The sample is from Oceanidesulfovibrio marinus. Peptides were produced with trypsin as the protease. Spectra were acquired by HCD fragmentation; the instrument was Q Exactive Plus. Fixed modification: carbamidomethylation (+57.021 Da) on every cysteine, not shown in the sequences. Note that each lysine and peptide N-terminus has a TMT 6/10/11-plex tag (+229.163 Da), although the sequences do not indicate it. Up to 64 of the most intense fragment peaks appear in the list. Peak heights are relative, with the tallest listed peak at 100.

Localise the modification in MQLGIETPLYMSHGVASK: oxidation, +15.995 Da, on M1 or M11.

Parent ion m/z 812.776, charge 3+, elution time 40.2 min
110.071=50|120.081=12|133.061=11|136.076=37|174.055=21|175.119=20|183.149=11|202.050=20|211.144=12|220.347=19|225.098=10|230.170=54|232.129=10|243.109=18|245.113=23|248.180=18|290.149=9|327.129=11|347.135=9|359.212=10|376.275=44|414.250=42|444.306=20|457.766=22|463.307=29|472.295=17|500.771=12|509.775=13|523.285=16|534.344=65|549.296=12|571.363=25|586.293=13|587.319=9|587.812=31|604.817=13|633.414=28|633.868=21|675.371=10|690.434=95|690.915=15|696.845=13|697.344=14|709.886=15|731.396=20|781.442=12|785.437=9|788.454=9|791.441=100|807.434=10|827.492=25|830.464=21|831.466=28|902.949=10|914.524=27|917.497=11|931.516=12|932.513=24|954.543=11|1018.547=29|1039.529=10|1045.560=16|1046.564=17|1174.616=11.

Ion evidence (y8 2+ at 523.285, b7 at 1018.547 and y8 at 1045.560) fits M1, not M11. site: M1 | peptide: M(+15.99)QLGIETPLYMSHGVASK.

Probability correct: 0.99
Labelled peaks:
ion	m/z
precursor-CH4SO 3+	791.441
y5	690.434
y3	534.344
cleaved tag	230.170
imm(H)	110.071
y1	376.275
y6 2+	414.250
imm(Y)	136.076
y2	463.307
b7	1018.547
y4	633.414
y7	914.524
y6	827.492
y7 2+	457.766
y8 isotope	1046.564
y8	1045.560
y8 2+	523.285
y11 2+	709.886
y9 2+	604.817
internal PL	211.144
internal PL-CO	183.149
b6	917.497
b7-CH4SO	954.543
internal SH	225.098
b4	675.371
b5	788.454